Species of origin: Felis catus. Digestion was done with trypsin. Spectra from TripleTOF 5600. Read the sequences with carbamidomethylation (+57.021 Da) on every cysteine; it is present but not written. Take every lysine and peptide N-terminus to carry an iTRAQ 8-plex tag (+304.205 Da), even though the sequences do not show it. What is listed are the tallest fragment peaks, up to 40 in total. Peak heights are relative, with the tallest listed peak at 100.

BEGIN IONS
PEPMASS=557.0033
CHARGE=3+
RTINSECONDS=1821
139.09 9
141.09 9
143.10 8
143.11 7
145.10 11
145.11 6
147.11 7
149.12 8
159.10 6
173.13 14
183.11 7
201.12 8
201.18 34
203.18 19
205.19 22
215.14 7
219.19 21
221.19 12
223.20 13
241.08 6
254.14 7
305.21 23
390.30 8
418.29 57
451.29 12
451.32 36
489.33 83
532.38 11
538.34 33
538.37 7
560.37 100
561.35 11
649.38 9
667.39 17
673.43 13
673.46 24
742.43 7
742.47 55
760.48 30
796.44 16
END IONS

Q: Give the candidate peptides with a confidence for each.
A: LAALSIEESK
Conf.: very high, 99%
Alternative assignments: none found

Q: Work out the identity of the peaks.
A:
internal LS-CO: 173.13
internal LS-H2O: 183.11
internal LS: 201.12
a1: 390.30
b1: 418.29
y1: 451.32
b2: 489.33
a3: 532.38
y2: 538.34
b3: 560.37
y3-H2O: 649.38
y3: 667.39
b4: 673.46
b5-H2O: 742.47
b5: 760.48
y4: 796.44

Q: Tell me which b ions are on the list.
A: b1, b2, b3, b4 and b5.

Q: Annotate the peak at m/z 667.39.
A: Peak m/z 667.39 -> y3: the last 3 residues (ESK), charge 1+.

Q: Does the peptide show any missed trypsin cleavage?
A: No missed sites.

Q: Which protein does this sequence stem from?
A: Laminin subunit alpha 4 (LAMA4, A0ABI7VX17), residues 368 to 377.